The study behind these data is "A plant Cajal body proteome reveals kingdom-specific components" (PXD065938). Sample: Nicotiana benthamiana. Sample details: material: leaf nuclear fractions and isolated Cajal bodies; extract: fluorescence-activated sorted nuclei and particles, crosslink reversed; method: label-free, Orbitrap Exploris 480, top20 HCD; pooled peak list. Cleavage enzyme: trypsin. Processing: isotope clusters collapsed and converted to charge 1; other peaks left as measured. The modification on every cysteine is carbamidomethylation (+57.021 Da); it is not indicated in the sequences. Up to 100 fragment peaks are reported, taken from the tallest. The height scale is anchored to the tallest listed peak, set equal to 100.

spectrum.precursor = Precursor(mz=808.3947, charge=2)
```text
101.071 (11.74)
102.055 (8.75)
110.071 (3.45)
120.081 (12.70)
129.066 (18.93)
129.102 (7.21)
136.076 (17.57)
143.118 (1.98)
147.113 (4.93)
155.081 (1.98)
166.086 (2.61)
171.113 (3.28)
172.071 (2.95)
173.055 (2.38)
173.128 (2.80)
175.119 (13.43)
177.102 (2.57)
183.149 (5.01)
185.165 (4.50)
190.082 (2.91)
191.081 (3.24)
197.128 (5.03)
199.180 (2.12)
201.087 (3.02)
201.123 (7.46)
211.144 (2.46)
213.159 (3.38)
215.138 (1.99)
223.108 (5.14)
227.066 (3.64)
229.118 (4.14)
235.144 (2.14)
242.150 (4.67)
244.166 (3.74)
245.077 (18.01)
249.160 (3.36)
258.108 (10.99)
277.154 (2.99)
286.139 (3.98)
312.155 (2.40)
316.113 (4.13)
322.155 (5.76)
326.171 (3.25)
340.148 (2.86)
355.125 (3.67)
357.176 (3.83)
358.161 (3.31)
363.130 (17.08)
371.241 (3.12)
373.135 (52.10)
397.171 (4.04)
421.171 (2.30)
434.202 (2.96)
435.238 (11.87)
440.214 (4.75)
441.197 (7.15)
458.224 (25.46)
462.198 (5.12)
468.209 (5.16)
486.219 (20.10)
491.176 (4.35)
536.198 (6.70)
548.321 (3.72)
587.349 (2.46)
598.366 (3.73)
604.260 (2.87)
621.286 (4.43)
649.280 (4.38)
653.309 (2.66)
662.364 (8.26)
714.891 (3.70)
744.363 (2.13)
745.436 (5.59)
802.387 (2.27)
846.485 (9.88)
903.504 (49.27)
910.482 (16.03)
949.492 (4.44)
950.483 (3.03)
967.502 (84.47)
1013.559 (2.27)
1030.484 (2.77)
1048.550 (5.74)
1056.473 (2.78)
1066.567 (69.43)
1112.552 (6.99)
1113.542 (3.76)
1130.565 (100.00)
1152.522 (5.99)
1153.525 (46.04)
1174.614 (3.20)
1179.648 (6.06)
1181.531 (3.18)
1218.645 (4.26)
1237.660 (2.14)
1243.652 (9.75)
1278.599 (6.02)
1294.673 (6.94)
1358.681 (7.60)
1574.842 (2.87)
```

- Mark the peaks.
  {"y1 +R": 175.119, "y2 +M[Oxidation]": 322.155, "y3 +L": 435.238, "y4 +I": 548.321, "y5 +N": 662.364, "y7 +TF": 910.482, "y8 +G": 967.502, "y9 +Y": 1130.565, "y10 +I": 1243.652, "y11 +D": 1358.681, "y12^2 +E": 744.363, "b2 +GA": 129.066, "b3 +E": 258.108, "b4 +D": 373.135, "b5 +I": 486.219, "b6 +Y": 649.280, "y3-64": 371.241, "y5-64": 598.366, "y6-64": 745.436, "y7-64": 846.485, "y8-64": 903.504, "y8-18": 949.492, "y8-17": 950.483, "y9-64": 1066.567, "y9-18": 1112.552, "y9-17": 1113.542, "y10-64": 1179.648, "y11-64": 1294.673, "b4-18": 355.125, "b5-18": 468.209, "a2": 101.071, "a5": 458.224, "a6": 621.286, "AE internal": 201.087, "DI-28 internal": 201.123, "ED-18 internal": 227.066, "DI internal": 229.118, "ED internal": 245.077, "IY-28 internal": 249.160, "IY internal": 277.154, "AED internal": 316.113, "EDI-18 internal": 340.148, "EDI internal": 358.161, "Imm-E": 102.055, "Imm-F": 120.081, "Imm-Y": 136.076}

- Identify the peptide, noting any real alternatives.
  GAEDIYGTFNILM[Oxidation]R
How sure: very high
Alternatives: none found

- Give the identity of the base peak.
  Peak m/z 1130.565 -> y9: the last 9 residues (YGTFNILMR), charge 1+.

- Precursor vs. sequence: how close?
  The theoretical m/z is 808.3929, which gives an error of +2.3 ppm.